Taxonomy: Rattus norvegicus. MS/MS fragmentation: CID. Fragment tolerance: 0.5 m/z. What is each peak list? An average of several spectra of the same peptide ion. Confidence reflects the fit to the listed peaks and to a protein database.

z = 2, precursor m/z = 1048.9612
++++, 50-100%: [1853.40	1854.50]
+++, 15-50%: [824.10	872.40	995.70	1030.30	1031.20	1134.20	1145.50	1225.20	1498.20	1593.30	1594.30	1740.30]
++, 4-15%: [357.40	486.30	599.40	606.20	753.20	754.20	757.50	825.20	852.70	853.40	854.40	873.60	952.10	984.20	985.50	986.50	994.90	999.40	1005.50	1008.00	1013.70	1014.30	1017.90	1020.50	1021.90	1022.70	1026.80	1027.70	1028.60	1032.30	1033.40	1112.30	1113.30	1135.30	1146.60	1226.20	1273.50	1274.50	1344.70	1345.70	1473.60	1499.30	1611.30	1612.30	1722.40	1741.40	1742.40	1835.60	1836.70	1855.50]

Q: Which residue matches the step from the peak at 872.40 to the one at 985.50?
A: With a residue mass of 113.08, leucine or isoleucine (L/I) matches the gap of 113.10.

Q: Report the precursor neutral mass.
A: In daltons, 2095.908, from (m/z − 1.00728) × 2.

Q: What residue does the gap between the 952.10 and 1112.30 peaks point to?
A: Difference 160.20, in line with cysteine (C) with carbamidomethylation (residue mass 160.03).

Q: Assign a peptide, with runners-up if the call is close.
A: C[Pyro-carbamidomethyl]SYTEEAQC[Carbamidomethyl]IDGTIEIPK
Estimated confidence: confident, 99%

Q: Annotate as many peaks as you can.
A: 357.40 = y3; 486.30 = y4; 599.40 = y5; 606.20 = b5-H2O; 753.20 = b6; 754.20 = b6+i; 757.50 = y7; 824.10 = b7; 825.20 = b7+i; 854.40 = y8-H2O; 872.40 = y8; 873.60 = y8+i; 952.10 = b8; 985.50 = y9; 986.50 = y9+i; 1112.30 = b9; 1113.30 = b9+i; 1145.50 = y10; 1146.60 = y10+i; 1225.20 = b10; 1226.20 = b10+i; 1273.50 = y11; 1274.50 = y11+i; 1344.70 = y12; 1345.70 = y12+i; 1473.60 = y13; 1498.20 = b13; 1499.30 = b13+i; 1593.30 = b14-H2O; 1594.30 = b14-H2O+i; 1611.30 = b14; 1612.30 = b14+i; 1722.40 = b15-H2O; 1835.60 = b16-H2O; 1853.40 = b16; 1854.50 = b16+i

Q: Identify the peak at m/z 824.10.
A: m/z 824.10 is due to b7, that is, the first 7 residues (CSYTEEA), charge 1+.

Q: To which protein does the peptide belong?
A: Beta-2-glycoprotein 1 (Apoh, P26644), residues 259 to 276.

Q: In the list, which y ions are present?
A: y3, y4, y5, y7, y8, y9, y10, y11, y12 and y13.